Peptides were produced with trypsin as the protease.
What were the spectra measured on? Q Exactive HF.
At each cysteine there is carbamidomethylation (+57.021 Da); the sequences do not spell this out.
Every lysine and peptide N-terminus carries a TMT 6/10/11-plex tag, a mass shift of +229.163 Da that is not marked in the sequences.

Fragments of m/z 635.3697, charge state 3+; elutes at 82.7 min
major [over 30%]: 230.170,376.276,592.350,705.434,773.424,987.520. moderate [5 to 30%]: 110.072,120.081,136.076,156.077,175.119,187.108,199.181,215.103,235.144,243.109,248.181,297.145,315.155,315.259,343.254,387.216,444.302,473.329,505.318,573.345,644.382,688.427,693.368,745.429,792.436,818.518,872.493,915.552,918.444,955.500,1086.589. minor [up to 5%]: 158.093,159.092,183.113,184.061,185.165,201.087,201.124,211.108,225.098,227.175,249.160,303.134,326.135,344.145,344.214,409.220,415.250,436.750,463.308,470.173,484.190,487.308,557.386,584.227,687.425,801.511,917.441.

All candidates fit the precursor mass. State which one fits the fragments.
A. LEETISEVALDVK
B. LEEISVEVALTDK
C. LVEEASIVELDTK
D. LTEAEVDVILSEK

Result: D, LTEAEVDVILSEK. Match counts for b and y ions: 2 for A, 4 for B, 4 for C and 13 for D.

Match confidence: 0.99
Matched peaks: y1 376.276, y2 505.318, y3 592.350, y4 705.434, y5 818.518, b1 343.254, b2 444.302, b3 573.345, b4 644.382, b5 773.424, b6 872.493, b7 987.520, b8 1086.589, y2-18 487.308, y4-18 687.425, y4-18^2+ 344.214, a1 315.259, a5 745.429, int. LS-18 183.113, int. VD-28 187.108, int. IL-28 199.181, int. EA 201.087, int. LS 201.124, int. VD 215.103, int. IL 227.175, int. EVD-18 326.135, int. EVD 344.145, intact tag 230.170